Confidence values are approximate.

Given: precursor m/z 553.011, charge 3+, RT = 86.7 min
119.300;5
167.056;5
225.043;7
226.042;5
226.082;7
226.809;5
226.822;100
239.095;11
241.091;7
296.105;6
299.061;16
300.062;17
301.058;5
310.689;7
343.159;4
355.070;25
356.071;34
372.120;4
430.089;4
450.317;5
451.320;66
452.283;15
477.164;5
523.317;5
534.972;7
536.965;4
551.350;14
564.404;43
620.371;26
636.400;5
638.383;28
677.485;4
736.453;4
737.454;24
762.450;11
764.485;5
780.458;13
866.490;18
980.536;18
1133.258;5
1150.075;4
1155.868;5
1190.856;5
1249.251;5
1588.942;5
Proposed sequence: [+304.2071]-FVSVENLLK[+304.2071]
Est. probability: 0.99
Modifications: a TMTpro tag on the N-terminus and a TMTpro tag on K9; Chemical formula: C65[13C]14H131N13[15N]4O20; Intensity explained: 42%; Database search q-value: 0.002; Observed mass: 1656.011 Da; Order taken from the database: none
Marked peaks:
ion	m/z
y1	451.320
y2	564.404
y3	677.485
b1	452.283
b2	551.350
b3	638.383
b4	737.454
b5	866.490
b6	980.536
b3-H2O	620.371
internal-VEN	343.159

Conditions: Sample organism: Bdellovibrio bacteriovorus HD100. Cell pellets boiled in SDS/DTT, SP3 cleanup, trypsin digestion, TMTpro 18-plex labelling with pooled reference, high-pH reversed-phase prefractionation into 9 pools, nano-LC C18 DDA on Orbitrap with HCD. Sample conditions: strain: HD100 and K-12 MG1655; material: cell pellet; genotype: wild type; medium: Ca/HEPES buffer. Enzyme: trypsin. Spectra were acquired on Orbitrap Fusion Lumos.